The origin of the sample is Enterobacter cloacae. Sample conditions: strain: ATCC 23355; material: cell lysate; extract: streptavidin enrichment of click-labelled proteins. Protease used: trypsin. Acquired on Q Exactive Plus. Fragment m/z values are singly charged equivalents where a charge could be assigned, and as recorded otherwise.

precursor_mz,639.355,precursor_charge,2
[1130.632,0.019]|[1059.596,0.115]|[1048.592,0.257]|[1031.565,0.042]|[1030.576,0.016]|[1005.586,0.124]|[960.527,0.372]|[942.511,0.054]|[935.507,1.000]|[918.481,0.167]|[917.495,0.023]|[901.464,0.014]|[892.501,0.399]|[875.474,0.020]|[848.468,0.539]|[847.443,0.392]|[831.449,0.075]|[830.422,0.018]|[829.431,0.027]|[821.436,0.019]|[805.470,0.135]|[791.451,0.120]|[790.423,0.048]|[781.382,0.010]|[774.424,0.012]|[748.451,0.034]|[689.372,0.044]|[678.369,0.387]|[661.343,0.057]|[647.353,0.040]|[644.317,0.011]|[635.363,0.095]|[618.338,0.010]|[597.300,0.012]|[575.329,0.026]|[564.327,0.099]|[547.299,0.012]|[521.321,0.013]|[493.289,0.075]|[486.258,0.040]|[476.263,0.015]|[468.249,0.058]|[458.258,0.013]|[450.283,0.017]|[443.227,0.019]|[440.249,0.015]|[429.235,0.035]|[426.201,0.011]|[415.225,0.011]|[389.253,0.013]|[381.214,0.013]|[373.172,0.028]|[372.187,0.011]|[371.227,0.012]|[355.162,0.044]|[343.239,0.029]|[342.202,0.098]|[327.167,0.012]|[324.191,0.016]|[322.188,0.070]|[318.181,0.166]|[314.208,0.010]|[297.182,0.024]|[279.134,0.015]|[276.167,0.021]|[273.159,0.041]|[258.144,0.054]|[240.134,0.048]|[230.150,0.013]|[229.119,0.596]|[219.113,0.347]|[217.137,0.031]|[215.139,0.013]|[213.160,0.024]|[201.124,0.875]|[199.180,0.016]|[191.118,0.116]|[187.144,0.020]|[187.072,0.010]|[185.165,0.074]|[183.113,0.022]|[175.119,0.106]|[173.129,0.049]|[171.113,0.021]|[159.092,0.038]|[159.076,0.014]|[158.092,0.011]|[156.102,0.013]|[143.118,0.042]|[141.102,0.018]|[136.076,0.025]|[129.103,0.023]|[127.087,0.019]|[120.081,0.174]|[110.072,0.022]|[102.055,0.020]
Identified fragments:
  175.12 y1
  276.17 y2
  389.25 y3
  575.33 y4
  689.37 y5
  790.42 y6
  847.44 y7
  960.53 y8
  1059.60 y9
  1130.63 y10
  219.11 b2
  318.18 b3
  158.09 y1-NH3
  829.43 y7-H2O
  830.42 y7-NH3
  415.23 y7-H2O^2+
  942.51 y8-H2O
  191.12 a2
  371.23 VIGT internal
  120.08 imm F
  159.09 imm W
Leading candidate: FAVIGTNWITR
Probability correct: 99%
Alternatives: none close
Elemental formula: C60H92N16O15
Monoisotopic mass: 1276.6928 Da
Precursor neutral mass: 1276.695 Da